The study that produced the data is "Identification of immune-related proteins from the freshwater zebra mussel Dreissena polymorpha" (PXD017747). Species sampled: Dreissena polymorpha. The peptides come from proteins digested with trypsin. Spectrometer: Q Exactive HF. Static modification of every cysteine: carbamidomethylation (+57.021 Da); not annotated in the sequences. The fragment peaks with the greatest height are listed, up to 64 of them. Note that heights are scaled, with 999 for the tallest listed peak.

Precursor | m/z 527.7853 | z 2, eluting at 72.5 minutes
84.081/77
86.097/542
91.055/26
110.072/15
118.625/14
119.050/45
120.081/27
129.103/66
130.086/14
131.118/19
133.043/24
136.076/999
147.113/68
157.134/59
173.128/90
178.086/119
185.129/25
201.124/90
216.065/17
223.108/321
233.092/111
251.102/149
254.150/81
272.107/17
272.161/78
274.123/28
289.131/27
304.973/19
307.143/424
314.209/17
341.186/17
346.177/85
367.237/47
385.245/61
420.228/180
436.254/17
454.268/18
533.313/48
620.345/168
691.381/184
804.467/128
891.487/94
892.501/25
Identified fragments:
147.113  y1
307.143  y2
420.228  y3
533.313  y4
620.345  y5
691.381  y6
804.467  y7
251.102  b2
129.103  y1-H2O
130.086  y1-NH3
289.131  y2-H2O
233.092  b2-H2O
346.177  b3-H2O
223.108  a2
157.134  int(LA-CO)
173.128  int(SL-CO)
185.129  int(LA)
201.124  int(SL)
254.150  int(SLA-H2O)
272.161  int(SLA)
274.123  int(LC)
314.209  int(SLL)
385.245  int(LASL)
84.081  immonium K-NH3
86.097  immonium L/I
133.043  immonium C(cam)
136.076  immonium Y
Best match: YSLASLLCK
Confidence: 99%
Other possibilities: nothing close
PTMs: only the fixed ones | Formula: C47H79N11O14S | Calculated monoisotopic mass: 1053.5529 Da | Error: +3.0 ppm | Bond coverage: 7 of 8 | Protein's organism: Dreissena polymorpha | Order not fixed by the main ion series: Y1-S2